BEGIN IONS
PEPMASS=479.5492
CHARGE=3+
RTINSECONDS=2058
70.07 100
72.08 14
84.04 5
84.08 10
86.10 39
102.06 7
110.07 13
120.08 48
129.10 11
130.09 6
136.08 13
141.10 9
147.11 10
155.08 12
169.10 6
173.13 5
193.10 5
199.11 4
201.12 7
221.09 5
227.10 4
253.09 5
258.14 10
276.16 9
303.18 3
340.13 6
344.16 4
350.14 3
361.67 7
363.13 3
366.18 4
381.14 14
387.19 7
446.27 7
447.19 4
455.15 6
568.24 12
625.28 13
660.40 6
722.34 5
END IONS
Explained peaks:
147.11 y1
276.16 y2
625.28 y5
722.34 y6
361.67 y6²⁺
366.18 b3
568.24 b5
129.10 y1-H2O
130.09 y1-NH3
258.14 y2-H2O
387.19 y3-H2O
201.12 a2
155.08 internal-PG
193.10 internal-GY-CO
221.09 internal-GY
253.09 internal-DH
340.13 internal-DHS
350.14 internal-SDF
447.19 internal-SDFP
455.15 internal-DHSD
70.07 immonium P
84.04 immonium E-H2O
84.08 immonium K-NH3
86.10 immonium L/I
102.06 immonium E
110.07 immonium H
120.08 immonium F
136.08 immonium Y
Best hit: IDHSDFPGYEEK
Confidence in the match: near certain, 99%
PTMs: none; Theoretical neutral mass: 1435.6256 Da; Error: +0.1 ppm; Explained intensity: 83%; Specificity: one end was not made by the enzyme; Residues the ladder does not order: I1-H3, S4-D5, G8-E10

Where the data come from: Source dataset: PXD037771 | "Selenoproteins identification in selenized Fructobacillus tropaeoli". In terms of species, the sample is from Fructobacillus tropaeoli. Peptides were generated by digestion with trypsin. These are HCD spectra acquired on Q Exactive HF.